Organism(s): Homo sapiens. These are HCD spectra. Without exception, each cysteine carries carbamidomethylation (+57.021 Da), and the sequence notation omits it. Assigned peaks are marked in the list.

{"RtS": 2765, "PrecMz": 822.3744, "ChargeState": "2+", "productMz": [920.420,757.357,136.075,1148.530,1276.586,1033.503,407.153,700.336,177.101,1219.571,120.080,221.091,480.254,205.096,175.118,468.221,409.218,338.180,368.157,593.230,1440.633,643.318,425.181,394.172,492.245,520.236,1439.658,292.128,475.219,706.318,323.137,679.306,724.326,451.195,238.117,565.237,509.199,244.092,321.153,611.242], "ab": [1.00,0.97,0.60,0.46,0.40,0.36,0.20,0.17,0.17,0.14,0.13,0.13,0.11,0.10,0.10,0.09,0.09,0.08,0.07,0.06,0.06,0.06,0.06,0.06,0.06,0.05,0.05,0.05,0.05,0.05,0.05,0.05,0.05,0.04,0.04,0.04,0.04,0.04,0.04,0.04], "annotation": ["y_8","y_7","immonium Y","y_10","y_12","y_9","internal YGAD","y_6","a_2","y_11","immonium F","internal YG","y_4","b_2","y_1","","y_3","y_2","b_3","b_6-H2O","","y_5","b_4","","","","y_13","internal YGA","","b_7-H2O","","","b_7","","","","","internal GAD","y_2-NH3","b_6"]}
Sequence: GFYGADIYGGYAAYR
Conf.: low
Competing matches: GFYGADLYGGYAAYR - low
These differ only by I and L, which have the same mass.